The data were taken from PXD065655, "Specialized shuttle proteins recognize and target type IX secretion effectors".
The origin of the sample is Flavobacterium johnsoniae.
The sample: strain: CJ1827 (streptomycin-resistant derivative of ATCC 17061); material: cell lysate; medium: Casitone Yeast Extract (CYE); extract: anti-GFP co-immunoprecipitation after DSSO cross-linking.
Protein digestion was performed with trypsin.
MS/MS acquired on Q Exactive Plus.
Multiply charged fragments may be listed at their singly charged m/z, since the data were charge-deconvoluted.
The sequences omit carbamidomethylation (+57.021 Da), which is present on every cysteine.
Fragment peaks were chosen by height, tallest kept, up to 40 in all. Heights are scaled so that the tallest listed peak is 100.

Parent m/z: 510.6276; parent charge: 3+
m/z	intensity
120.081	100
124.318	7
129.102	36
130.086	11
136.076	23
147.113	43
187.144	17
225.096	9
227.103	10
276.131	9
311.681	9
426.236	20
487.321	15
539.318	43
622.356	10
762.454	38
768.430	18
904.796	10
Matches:
1. KPEAITQFQNILK | 99%
Theoretical neutral mass: 1528.8613 Da
Mass error: -0.2 ppm
Matched intensity: 86%
From protein: Tetratricopeptide repeat-containing protein (SAMN05444388_10838, A0A1M5R707)
Protein's organism: Flavobacterium johnsoniae
Precursor neutral mass: 1528.861 Da
Residues the ladder does not order: K1-A4, T6-Q7, F8-Q9
Peaks accounted for:
120.081  F immonium
129.102  y1-H2O
130.086  y1-NH3
147.113  y1
187.144  y3(2+)
227.103  internal PE
311.681  b6-H2O(2+)
426.236  b4
487.321  y4
539.318  b5
622.356  b6-H2O
762.454  y6
768.430  b7